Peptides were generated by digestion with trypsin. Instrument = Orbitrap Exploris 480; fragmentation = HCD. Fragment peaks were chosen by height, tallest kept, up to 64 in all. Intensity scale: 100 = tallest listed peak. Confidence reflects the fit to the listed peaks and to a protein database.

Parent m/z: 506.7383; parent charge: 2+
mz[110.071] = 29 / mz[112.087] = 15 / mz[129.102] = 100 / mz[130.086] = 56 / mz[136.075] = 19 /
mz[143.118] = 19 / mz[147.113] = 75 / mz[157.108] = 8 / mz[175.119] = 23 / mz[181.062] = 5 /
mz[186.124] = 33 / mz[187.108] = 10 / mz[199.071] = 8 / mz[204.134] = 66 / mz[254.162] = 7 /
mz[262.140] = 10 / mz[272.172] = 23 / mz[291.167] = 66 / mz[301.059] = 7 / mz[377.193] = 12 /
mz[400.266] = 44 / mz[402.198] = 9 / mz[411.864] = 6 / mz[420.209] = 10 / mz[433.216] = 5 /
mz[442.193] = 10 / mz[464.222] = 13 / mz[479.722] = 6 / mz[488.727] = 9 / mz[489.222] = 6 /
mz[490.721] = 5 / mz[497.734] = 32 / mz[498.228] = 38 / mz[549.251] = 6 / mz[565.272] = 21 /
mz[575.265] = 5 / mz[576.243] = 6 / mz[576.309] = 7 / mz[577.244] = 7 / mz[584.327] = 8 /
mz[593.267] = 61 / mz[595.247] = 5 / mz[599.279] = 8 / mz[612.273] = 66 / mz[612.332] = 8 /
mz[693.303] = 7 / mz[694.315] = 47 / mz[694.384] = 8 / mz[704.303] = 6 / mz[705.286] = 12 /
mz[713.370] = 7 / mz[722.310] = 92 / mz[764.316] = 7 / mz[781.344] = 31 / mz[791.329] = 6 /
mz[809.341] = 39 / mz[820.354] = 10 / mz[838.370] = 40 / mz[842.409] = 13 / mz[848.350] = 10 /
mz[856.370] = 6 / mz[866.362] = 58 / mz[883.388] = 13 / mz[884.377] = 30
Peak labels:
147.113 → y1 +K
204.134 → y2 +G
291.167 → y3 +S
420.209 → y4 +E
549.251 → y5 +E
693.303 → y7 +GS
856.370 → y8 +Y
377.193 → b3 +RYG
464.222 → b4 +S
593.267 → b5 +E
722.310 → b6 +E
809.341 → b7 +S
866.362 → b8 +G
129.102 → y1-H2O
130.086 → y1-NH3
186.124 → y2-H2O
187.108 → y2-NH3
402.198 → y4-H2O
576.243 → b5-NH3
704.303 → b6-H2O
705.286 → b6-NH3
791.329 → b7-H2O
848.350 → b8-H2O
565.272 → a5
694.315 → a6
781.344 → a7
838.370 → a8
497.734 → prec-H2O 2+
498.228 → prec-NH3 2+
112.087 → immonium R-NH3
136.075 → immonium Y
Assignment: RYGSEESGK
Confidence in the match: confident
PTMs: none; Theoretical neutral mass: 1011.4621 Da; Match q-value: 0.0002; Precursor neutral mass: 1011.462 Da; Order not fixed by the main ion series: none